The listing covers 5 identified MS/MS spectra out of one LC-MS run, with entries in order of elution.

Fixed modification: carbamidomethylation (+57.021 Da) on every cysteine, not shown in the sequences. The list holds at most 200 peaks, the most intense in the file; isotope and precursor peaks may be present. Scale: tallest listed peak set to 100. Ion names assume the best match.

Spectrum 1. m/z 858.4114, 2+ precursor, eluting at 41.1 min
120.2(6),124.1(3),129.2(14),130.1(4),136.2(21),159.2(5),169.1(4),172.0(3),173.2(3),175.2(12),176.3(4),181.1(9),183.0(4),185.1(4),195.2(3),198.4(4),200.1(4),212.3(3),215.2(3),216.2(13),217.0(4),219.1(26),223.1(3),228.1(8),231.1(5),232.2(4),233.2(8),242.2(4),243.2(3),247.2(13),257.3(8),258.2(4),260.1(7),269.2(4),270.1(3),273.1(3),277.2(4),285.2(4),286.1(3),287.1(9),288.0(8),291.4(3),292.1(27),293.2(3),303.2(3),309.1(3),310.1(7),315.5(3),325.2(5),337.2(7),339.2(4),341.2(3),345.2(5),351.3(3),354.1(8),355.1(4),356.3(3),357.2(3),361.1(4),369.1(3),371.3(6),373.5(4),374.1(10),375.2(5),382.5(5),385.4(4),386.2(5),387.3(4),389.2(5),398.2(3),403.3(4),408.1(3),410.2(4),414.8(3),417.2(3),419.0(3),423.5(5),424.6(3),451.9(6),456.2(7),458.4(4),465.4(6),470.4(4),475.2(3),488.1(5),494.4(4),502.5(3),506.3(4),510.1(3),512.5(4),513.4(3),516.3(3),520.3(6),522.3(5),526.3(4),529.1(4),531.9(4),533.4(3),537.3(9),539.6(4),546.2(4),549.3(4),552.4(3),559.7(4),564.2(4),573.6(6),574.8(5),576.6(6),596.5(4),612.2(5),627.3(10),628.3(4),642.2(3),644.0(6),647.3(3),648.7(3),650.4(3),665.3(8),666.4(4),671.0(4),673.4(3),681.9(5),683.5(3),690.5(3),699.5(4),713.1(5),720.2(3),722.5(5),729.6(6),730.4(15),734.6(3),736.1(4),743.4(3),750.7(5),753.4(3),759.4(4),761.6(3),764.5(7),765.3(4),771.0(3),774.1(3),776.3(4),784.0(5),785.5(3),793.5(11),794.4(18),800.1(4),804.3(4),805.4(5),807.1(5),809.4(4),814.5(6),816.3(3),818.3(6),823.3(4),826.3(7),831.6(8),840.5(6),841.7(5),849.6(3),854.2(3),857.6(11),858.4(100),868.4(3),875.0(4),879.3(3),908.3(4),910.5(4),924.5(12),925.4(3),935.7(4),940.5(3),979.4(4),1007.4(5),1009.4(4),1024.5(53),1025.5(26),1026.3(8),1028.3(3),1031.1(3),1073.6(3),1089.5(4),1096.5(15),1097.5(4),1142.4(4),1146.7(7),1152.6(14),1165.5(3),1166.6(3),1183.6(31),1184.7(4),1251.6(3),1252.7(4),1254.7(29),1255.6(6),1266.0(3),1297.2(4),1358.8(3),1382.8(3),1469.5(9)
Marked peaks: 1183.6 -> y10; 1254.7 -> y11; 1025.5 -> y8; 219.1 -> a2; 136.2 -> imm Y; 1096.5 -> y9; 247.2 -> b2; 924.5 -> y7; 175.2 -> y1; 793.5 -> y6; 374.1 -> y3; 537.3 -> y4; 665.3 -> y5; 1026.3 -> y8 isotope; 1255.6 -> y11 isotope; 520.3 -> y4-NH3; 1184.7 -> y10 isotope; 666.4 -> y5 isotope; 1097.5 -> y9 isotope; 357.2 -> y3-NH3; 673.4 -> b7-H2O; 925.4 -> y7 isotope; 303.2 -> y2; 647.3 -> y5-H2O; 516.3 -> b5-NH3; 533.4 -> b5; 1165.5 -> y10-H2O
Suggested sequence: FVSQASATMQQYAQR (0.99)
Modified residues: none; Protein's organism: Homo sapiens; Precursor neutral mass: 1714.808 Da

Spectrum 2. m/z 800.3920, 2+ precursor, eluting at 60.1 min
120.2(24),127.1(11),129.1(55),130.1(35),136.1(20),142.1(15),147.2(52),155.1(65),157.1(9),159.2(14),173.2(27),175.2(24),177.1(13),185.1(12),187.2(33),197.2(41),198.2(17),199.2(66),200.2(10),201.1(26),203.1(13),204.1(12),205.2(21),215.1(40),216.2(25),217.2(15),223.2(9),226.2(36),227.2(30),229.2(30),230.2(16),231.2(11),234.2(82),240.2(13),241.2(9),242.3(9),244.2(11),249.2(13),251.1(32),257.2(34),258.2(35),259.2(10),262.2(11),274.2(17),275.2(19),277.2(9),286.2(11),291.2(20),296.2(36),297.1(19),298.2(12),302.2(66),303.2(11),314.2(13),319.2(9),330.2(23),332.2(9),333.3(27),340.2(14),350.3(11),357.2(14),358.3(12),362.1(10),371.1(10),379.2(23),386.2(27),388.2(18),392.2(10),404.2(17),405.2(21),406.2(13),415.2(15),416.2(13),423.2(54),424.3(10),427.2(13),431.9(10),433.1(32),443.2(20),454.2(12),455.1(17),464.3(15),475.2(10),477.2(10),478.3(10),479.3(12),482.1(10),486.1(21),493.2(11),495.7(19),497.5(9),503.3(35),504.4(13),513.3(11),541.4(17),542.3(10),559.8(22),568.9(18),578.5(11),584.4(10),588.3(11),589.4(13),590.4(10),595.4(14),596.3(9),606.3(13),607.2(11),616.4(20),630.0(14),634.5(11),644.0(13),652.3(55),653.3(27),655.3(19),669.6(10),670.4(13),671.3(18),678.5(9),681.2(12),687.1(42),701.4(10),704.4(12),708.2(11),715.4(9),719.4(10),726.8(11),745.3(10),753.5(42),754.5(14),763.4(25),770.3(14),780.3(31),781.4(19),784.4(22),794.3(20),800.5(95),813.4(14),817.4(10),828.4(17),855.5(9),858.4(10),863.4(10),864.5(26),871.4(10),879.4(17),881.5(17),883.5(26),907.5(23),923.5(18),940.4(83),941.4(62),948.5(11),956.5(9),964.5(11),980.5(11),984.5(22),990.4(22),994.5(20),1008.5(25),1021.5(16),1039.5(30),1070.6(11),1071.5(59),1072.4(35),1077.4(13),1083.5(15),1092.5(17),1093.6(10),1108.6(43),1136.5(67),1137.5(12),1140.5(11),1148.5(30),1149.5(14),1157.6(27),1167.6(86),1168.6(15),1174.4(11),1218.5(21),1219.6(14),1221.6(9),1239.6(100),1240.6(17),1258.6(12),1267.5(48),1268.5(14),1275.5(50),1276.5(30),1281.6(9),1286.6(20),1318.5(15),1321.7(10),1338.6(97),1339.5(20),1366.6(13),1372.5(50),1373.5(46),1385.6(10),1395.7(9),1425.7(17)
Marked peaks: 1338.6 -> y12; 1167.6 -> y10; 234.2 -> y2; 1136.5 -> b11; 129.1 -> y1-H2O; 147.2 -> y1; 1267.5 -> b12; 187.2 -> b2-H2O; 433.1 -> b5; 333.3 -> y3; 1008.5 -> b10; 907.5 -> b9; 990.4 -> b10-H2O; 291.2 -> a4; 794.3 -> b8; 1339.5 -> y12 isotope; 464.3 -> y4; 1168.6 -> y10 isotope; 415.2 -> b5-H2O; 1268.5 -> b12 isotope; 1366.6 -> b13; 177.1 -> a2; 681.2 -> b7; 1137.5 -> b11 isotope; 262.2 -> b3; 1070.6 -> y9; 319.2 -> b4; 1281.6 -> y11; 1395.7 -> y13
Suggested sequence: FGGGNPELLTQMVSK, carrying a sodium ion in place of a proton (+21.982 Da) at an undetermined site (0.90)
Protein's organism: Homo sapiens; Precursor neutral mass: 1598.769 Da

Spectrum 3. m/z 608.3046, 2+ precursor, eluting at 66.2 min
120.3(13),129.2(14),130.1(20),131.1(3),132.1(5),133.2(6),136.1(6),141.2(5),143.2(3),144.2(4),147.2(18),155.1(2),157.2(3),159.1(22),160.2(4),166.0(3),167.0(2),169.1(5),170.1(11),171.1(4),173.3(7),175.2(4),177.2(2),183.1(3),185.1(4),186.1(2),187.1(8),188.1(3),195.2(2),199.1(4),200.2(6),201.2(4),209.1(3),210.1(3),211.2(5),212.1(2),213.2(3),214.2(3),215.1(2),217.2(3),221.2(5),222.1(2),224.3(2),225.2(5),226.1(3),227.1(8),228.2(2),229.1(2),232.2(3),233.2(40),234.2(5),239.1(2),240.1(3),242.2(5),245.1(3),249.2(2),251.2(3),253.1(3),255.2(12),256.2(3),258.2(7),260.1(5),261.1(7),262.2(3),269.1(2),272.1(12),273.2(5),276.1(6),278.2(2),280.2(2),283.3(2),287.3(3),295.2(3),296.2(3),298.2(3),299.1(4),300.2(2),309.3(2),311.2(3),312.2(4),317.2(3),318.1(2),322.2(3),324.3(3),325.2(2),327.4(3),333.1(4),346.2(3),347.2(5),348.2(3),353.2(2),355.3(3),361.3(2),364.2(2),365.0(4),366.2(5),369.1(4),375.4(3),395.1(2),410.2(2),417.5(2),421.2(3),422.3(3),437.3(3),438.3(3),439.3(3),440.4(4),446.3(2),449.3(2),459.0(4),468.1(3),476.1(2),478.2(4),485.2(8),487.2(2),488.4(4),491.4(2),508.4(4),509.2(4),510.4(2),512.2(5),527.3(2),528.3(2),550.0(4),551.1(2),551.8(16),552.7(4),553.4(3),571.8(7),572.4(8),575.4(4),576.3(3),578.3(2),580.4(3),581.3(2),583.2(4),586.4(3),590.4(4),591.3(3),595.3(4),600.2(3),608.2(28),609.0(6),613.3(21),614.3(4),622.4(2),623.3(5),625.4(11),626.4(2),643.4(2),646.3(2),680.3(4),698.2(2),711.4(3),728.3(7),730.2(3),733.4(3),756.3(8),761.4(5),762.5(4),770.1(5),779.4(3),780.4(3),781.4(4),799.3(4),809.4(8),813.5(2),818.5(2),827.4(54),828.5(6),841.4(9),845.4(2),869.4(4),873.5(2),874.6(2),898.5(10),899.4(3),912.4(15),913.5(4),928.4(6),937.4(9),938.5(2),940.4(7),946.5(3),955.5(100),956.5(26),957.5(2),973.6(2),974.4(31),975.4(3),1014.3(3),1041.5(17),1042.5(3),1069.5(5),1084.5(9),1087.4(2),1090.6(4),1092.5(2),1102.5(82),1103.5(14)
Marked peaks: 955.5 -> y9; 1102.5 -> y10; 233.2 -> a2; 956.5 -> y9 isotope; 130.1 -> y1-NH3; 147.2 -> y1; 1041.5 -> a10; 551.8 -> y10²⁺; 912.4 -> a9; 1103.5 -> y10 isotope; 129.2 -> y1-H2O; 120.3 -> imm F; 625.4 -> b6; 898.5 -> y8; 937.4 -> y9-H2O; 841.4 -> y7; 1084.5 -> y10-H2O; 756.3 -> b7; 261.1 -> b2; 276.1 -> y2; 1069.5 -> b10; 488.4 -> b5; 899.4 -> y8 isotope; 626.4 -> b6 isotope
Suggested sequence: IFGGLDMLAEK, carrying a sodium ion in place of a proton (+21.982 Da) at an undetermined site (0.90)
Protein's organism: Homo sapiens; Precursor neutral mass: 1214.595 Da

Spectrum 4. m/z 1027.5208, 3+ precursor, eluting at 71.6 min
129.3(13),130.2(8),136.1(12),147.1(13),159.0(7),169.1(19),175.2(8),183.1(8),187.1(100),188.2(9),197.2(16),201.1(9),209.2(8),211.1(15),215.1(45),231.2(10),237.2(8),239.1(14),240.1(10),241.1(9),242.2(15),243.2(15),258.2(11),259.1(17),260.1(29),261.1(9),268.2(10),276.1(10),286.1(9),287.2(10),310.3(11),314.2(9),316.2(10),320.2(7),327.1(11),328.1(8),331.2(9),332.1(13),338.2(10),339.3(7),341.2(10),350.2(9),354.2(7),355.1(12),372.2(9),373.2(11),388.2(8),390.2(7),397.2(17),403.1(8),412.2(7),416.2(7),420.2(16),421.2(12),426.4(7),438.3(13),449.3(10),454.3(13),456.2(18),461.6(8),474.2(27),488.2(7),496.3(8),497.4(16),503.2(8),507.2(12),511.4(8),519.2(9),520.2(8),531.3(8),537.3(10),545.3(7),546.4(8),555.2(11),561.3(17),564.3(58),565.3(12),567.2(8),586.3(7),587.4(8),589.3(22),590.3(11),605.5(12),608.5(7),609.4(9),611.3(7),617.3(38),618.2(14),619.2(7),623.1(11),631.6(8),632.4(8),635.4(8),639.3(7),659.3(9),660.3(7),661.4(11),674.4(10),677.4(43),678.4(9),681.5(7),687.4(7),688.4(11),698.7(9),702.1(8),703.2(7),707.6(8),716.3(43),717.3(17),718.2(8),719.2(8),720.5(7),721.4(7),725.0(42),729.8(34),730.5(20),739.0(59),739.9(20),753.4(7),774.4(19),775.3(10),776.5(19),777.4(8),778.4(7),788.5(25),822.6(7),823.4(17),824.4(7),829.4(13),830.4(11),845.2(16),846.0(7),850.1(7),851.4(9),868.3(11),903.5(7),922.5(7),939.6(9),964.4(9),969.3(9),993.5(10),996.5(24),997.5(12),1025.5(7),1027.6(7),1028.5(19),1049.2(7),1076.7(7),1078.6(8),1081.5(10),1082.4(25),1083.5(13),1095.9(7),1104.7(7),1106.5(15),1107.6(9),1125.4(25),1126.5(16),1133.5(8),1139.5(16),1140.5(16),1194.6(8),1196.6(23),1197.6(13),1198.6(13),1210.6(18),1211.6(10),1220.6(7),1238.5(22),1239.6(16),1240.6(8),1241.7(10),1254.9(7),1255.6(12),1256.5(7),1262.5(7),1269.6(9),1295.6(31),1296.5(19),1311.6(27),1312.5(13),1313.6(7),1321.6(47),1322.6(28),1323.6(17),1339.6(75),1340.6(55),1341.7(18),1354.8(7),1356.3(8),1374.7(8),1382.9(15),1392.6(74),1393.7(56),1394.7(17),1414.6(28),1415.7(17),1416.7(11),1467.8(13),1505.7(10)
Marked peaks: 187.1 -> a2; 1339.6 -> b14; 1392.6 -> y13; 739.0 -> b15²⁺; 564.3 -> y5; 1393.7 -> y13 isotope; 1340.6 -> b14 isotope; 1321.6 -> b14-H2O; 215.1 -> b2; 677.4 -> y6; 729.8 -> b15-H2O²⁺; 1295.6 -> y12; 260.1 -> y2; 1322.6 -> b14-H2O isotope; 474.2 -> b5; 788.5 -> b16²⁺; 1082.4 -> b11; 996.5 -> y9; 1196.6 -> y11; 1238.5 -> b13; 1296.5 -> y12 isotope; 776.5 -> y7; 456.2 -> b5-H2O; 823.4 -> b8; 845.2 -> b17²⁺; 1239.6 -> b13 isotope; 1139.5 -> b12; 420.2 -> y3; 242.2 -> y2-H2O; 147.1 -> y1; 1197.6 -> y11 isotope; 1083.5 -> b11 isotope; 1467.8 -> b29²⁺; 997.5 -> y9 isotope; 565.3 -> y5 isotope; 136.1 -> imm Y; 507.2 -> y4; 555.2 -> b6-H2O; 373.2 -> b4; 316.2 -> b3; 1505.7 -> y14; 659.3 -> y6-H2O; 678.4 -> y6 isotope; 777.4 -> y7 isotope; 824.4 -> b8 isotope; 1220.6 -> b13-H2O; 1354.8 -> y26²⁺
Suggested sequence: TLTGTVIDSGDGVTHVIPVAEGYVIGSCIK with a sodium ion in place of a proton (+21.982 Da) (unlocalised) (0.90)
Protein's organism: Homo sapiens; Precursor neutral mass: 3079.541 Da

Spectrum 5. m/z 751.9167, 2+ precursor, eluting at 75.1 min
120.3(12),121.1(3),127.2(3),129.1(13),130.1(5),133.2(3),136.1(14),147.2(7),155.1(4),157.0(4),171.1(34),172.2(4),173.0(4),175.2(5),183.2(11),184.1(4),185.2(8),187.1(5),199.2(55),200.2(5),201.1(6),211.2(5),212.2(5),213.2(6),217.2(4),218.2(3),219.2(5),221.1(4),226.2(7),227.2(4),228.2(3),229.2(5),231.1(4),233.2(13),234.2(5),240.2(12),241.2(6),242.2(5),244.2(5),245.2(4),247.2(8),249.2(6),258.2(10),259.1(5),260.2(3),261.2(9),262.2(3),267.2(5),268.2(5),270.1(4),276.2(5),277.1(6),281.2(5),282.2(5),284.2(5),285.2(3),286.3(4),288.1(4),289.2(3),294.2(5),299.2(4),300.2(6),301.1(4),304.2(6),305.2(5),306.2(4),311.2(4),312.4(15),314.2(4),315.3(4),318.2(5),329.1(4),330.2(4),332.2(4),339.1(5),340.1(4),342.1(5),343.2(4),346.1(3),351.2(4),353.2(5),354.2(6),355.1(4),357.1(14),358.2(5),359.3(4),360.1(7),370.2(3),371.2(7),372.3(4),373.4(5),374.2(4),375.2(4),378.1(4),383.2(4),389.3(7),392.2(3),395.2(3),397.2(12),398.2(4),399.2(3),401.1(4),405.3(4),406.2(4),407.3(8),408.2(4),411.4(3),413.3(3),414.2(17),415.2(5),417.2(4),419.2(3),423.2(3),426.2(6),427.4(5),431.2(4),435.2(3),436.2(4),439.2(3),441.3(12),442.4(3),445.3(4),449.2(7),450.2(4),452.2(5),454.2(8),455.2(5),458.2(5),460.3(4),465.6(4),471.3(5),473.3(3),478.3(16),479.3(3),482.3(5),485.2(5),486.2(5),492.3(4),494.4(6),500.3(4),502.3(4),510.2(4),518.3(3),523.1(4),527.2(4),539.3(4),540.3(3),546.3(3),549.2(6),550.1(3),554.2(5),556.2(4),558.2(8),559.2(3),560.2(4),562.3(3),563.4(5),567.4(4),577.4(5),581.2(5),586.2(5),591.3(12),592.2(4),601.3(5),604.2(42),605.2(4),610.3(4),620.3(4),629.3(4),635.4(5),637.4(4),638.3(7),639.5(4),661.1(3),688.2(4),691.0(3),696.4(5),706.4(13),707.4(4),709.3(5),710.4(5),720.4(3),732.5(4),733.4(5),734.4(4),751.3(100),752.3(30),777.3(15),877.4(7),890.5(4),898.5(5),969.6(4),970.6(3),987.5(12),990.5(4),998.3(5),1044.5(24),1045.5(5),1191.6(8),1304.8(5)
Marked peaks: 199.2 -> b2; 171.1 -> a2; 1044.5 -> y10; 478.3 -> y4; 777.3 -> y7; 312.4 -> b3; 129.1 -> y1-H2O; 706.4 -> y6; 987.5 -> y9; 120.3 -> imm F; 591.3 -> y5; 441.3 -> b4-H2O; 258.2 -> y2-H2O; 407.3 -> y3; 1191.6 -> y11; 147.2 -> y1; 494.4 -> y9²⁺; 294.2 -> b3-H2O; 276.2 -> y2; 1045.5 -> y10 isotope; 1304.8 -> y12; 284.2 -> a3; 707.4 -> y6 isotope; 890.5 -> y8; 969.6 -> y9-H2O; 592.2 -> y5 isotope; 442.4 -> b4-H2O isotope; 479.3 -> y4 isotope
Suggested sequence: VVLFGPIADIAMEK (0.99)
Modified residues: none; Protein's organism: Homo sapiens; Precursor neutral mass: 1501.819 Da

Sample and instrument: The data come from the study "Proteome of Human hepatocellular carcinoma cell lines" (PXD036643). The material is from Homo sapiens. Proteomic profiling of nine commonly used hepatocellular carcinoma cell lines, with each cell line's digest fractionated by high-pH reversed-phase chromatography into six fractions and analysed by data-dependent LC-MS/MS. The aim is a proteome overview of the cell lines and a spectral library for DIA quantification. The runs here are the six fractions of one replicate of the HCCLM3 cell line. The sample: run type: fraction series; strain: HCCLM3; material: cultured cells; health: hepatocellular carcinoma; medium: DMEM with 10% fetal bovine serum; extract: whole-cell lysate tryptic peptides, high-pH reversed-phase fractionated; fraction: 6. Proteins were subjected to digestion with trypsin. The spectra come from Q Exactive HF, and fragmentation was by HCD. Fragment tolerance: 0.5 m/z.